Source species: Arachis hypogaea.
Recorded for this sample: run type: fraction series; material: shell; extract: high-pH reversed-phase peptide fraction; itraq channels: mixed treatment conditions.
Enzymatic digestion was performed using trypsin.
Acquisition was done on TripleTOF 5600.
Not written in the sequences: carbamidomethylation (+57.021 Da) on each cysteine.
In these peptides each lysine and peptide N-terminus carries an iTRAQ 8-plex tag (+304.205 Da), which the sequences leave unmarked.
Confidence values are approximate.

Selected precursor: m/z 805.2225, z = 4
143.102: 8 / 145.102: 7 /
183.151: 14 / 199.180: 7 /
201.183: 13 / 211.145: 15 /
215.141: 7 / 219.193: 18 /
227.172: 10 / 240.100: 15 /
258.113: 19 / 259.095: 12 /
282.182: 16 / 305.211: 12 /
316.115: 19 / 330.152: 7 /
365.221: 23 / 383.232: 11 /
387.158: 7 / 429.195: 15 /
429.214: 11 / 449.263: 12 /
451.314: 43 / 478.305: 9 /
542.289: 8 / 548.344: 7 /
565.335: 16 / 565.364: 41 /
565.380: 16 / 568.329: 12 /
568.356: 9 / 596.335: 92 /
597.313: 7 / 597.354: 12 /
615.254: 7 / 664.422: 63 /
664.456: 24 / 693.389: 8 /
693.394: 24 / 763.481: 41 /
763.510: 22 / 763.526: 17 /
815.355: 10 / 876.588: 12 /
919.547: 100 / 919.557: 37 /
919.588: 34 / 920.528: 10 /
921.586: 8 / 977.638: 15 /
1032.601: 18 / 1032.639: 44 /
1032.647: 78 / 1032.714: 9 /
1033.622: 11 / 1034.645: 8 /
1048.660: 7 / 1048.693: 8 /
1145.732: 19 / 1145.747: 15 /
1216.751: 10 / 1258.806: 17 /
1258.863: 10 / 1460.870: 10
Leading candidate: SGFPILIIAEDIEQEPLATLVVNK
Assignment confidence: 0.99
Calculated monoisotopic mass: 3216.8471 Da; Bonds covered: 15 of 23; Residues whose order the peaks leave open: S1-G2, E10-E15, P16-L17
Peak labels: 282.182 internal PLA, 305.211 tag ion, 316.115 internal AED, 383.232 internal PLAT, 429.195 internal IAED, 449.263 b_2, 451.314 y_1, 548.344 y_2-17, 565.364 y_2, 568.329 a_3, 596.335 b_3, 664.422 y_3, 693.389 b_4, 763.510 y_4, 876.588 y_5, 919.557 b_6, 977.638 y_6, 1032.639 b_7, 1048.660 y_7, 1145.732 b_8, 1216.751 b_9, 1258.806 y_9